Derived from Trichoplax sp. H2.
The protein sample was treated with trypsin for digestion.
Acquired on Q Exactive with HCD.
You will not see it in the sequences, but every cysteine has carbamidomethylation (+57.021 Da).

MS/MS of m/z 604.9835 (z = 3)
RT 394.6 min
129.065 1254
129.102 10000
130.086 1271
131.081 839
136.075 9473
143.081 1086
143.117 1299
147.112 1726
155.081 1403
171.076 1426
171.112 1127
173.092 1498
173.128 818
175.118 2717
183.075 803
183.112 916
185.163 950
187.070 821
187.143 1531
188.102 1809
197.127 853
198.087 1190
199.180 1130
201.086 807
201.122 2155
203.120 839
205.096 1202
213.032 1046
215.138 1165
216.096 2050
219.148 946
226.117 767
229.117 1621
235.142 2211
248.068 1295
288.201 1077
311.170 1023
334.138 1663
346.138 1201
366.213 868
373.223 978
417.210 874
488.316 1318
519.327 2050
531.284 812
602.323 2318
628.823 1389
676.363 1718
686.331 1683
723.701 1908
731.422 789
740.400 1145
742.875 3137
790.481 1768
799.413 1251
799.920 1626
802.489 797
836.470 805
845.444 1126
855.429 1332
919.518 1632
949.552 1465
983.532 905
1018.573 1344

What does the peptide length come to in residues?
Peptide length = 15 residues.

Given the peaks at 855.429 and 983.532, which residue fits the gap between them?
The step is 128.103; lysine (K) has residue mass 128.095 and matches it.

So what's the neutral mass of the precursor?
1811.929 Da, i.e. (m/z − 1.00728) × 3.

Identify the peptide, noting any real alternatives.
NTIIDCLKDHDISIR - confident

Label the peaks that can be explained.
{"y1": 175.118, "a2": 188.102, "b2-H2O": 198.087, "b2": 216.096, "y2": 288.201, "b3-H2O": 311.170, "y4": 488.316, "y10^2+": 628.823, "y11^2+": 686.331, "y6": 740.400, "y12^2+": 742.875, "y13^2+": 799.413, "y13^2+ isotope": 799.920, "y7": 855.429, "y8": 983.532}

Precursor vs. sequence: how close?
A theoretical m/z of 604.9806 puts the error at +4.8 ppm.

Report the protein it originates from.
AP-1 complex subunit gamma (TRIADDRAFT_50819, B3S7H4, Trichoplax adhaerens), residues 348 to 362.